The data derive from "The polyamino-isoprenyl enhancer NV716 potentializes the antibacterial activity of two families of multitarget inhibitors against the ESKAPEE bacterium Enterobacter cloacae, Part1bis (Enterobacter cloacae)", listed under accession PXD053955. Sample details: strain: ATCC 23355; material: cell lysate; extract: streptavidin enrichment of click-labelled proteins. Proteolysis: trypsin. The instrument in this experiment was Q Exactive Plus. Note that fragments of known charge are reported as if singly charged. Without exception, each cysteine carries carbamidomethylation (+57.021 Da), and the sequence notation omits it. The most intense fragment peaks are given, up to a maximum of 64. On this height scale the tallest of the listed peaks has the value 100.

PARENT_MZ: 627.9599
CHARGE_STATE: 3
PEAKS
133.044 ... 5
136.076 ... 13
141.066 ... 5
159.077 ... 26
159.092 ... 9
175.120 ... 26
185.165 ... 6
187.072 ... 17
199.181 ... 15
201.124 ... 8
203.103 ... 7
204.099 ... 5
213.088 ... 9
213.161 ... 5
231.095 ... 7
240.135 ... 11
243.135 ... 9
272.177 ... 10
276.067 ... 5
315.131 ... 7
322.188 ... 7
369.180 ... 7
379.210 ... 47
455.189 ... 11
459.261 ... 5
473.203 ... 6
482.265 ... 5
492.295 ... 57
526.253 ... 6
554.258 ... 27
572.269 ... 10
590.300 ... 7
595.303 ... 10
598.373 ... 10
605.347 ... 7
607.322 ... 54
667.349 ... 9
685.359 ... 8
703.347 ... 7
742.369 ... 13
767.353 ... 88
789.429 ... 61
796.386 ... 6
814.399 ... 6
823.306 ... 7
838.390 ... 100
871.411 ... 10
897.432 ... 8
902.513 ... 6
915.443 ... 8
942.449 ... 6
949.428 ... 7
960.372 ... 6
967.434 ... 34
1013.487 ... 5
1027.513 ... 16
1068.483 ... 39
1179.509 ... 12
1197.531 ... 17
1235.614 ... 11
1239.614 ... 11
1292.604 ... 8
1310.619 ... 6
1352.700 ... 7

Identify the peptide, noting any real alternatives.
- DAQGTVLETEACDIGFR | 0.99

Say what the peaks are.
- immonium C(cam), 133.044
- a2+, 159.077
- y1+, 175.120
- int VL-CO, 185.165
- b2+, 187.072
- int TV, 201.124
- int ET-CO, 203.103
- int ET-H2O, 213.088
- int VL, 213.161
- int ET, 231.095
- int LE, 243.135
- int CD, 276.067
- b3+, 315.131
- y2+, 322.188
- y3+, 379.210
- b5-H2O+, 455.189
- b5+, 473.203
- y4+, 492.295
- b6-H2O+, 554.258
- b6+, 572.269
- y5-NH3+, 590.300
- y5+, 607.322
- b7-H2O+, 667.349
- b7+, 685.359
- y6+, 767.353
- b8-H2O+, 796.386
- b8+, 814.399
- y7+, 838.390
- b9-H2O+, 897.432
- b9+, 915.443
- y8-H2O+, 949.428
- y8+, 967.434
- y9+, 1068.483
- y10-H2O+, 1179.509
- y10+, 1197.531
- y11-H2O+, 1292.604
- y11+, 1310.619

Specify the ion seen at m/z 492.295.
m/z 492.295 corresponds to y4+, i.e. the last 4 residues (IGFR), charge 1+.